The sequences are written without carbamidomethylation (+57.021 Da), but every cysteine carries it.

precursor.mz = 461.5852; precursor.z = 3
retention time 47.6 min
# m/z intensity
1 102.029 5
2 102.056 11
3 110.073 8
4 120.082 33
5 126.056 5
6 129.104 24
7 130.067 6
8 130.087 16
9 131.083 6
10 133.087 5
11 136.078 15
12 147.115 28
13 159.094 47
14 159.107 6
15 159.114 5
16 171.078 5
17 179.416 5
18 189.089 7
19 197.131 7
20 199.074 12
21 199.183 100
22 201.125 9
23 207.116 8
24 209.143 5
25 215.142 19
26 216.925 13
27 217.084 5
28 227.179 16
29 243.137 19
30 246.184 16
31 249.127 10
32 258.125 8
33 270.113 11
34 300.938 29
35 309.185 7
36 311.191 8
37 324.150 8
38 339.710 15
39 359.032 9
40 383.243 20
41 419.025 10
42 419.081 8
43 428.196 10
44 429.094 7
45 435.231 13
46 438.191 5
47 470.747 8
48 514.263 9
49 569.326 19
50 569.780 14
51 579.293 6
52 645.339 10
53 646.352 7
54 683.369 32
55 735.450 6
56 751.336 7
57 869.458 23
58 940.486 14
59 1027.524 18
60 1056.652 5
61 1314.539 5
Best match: IIESAWNWHVK (99%)
Modified residues: none
Theoretical neutral mass: 1381.7143 Da
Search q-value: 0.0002
Protein's organism: Carnobacterium maltaromaticum
Measured neutral mass: 1381.734 Da
Residues the ladder does not order: none
Annotated peaks: 199.183 -> a2, 159.094 -> imm W, 683.369 -> y5, 147.115 -> y1, 129.104 -> y1-H2O, 869.458 -> y6, 383.243 -> y3, 243.137 -> internal-IE, 215.142 -> internal-IE-CO, 569.326 -> y4, 1027.524 -> y8, 246.184 -> y2, 130.087 -> y1-NH3, 227.179 -> b2, 569.780 -> y9-H2O^2, 940.486 -> y7, 435.231 -> y6^2, 199.074 -> internal-ES-H2O, 102.056 -> imm E, 514.263 -> y8^2, 110.073 -> imm H, 470.747 -> y7^2, 324.150 -> internal-WH, 258.125 -> internal-AW, 189.089 -> internal-ES-CO, 217.084 -> internal-ES, 438.191 -> internal-NWH

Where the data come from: Digestion: trypsin. The fragmentation method was HCD, and the measurements were made on Q Exactive HF-X.